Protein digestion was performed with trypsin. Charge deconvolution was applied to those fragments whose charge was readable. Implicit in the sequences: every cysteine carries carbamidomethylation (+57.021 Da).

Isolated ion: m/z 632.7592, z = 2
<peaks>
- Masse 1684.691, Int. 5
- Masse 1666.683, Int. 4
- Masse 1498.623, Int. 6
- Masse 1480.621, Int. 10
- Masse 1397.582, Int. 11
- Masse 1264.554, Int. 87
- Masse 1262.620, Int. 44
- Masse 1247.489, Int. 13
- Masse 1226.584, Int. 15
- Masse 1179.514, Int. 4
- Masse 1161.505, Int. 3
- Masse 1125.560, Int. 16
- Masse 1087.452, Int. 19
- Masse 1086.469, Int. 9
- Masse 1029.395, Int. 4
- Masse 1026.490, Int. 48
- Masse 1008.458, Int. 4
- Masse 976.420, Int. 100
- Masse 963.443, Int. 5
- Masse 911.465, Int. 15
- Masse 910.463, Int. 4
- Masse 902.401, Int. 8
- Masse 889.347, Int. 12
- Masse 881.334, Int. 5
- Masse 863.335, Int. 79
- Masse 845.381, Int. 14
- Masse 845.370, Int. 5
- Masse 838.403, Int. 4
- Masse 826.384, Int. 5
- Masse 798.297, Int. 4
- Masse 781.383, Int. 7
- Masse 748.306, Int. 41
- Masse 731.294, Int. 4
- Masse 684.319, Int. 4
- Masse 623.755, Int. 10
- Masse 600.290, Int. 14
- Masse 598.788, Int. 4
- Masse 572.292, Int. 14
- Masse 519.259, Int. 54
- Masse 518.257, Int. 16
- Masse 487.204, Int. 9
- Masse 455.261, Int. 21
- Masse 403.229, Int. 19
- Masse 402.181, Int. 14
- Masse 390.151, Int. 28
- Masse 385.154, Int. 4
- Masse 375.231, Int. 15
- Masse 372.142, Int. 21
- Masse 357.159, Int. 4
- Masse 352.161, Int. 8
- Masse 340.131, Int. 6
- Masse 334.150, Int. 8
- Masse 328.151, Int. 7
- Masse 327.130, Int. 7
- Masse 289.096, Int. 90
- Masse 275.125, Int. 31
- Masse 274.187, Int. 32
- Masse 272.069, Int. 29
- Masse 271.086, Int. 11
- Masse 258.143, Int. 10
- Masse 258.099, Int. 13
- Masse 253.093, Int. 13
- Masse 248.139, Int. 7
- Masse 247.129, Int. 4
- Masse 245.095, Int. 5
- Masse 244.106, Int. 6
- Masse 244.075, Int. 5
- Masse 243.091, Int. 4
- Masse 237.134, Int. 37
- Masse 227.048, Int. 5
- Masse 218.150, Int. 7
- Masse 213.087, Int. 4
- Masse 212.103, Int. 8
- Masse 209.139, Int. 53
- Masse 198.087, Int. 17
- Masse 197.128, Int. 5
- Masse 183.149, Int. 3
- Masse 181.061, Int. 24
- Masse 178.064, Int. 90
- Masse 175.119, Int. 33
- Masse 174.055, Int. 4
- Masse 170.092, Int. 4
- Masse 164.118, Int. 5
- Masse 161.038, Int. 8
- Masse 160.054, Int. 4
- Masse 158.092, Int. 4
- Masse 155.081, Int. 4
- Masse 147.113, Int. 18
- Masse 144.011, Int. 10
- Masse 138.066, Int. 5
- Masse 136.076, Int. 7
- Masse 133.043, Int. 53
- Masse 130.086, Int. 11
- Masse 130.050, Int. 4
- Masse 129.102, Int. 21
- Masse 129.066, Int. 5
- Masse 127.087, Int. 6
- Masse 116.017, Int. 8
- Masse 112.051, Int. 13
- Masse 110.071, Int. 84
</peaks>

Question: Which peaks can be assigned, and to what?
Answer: a1 133.04; y1-NH3 158.09; y1 175.12; b2-H2O 271.09; b2-NH3 272.07; y2 274.19; b2 289.10; b3-NH3 385.15; b3 402.18; y3 403.23; y4 518.26; prec-H2O++ 623.76; y6 748.31; y7 863.34; y8 976.42; y9-H2O 1086.47; y9-NH3 1087.45

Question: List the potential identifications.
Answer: CQLDDDDEVR (prob. 0.99)

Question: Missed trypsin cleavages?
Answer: There are none.

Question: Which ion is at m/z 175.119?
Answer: mz=175.119; ion=y1; description=the last residue (R), charge 1+

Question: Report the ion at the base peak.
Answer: m/z 976.420, ion y8, the last 8 residues (LDDDDEVR), charge 1+.

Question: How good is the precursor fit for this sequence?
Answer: The error is +0.1 ppm relative to the theoretical m/z of 632.7591.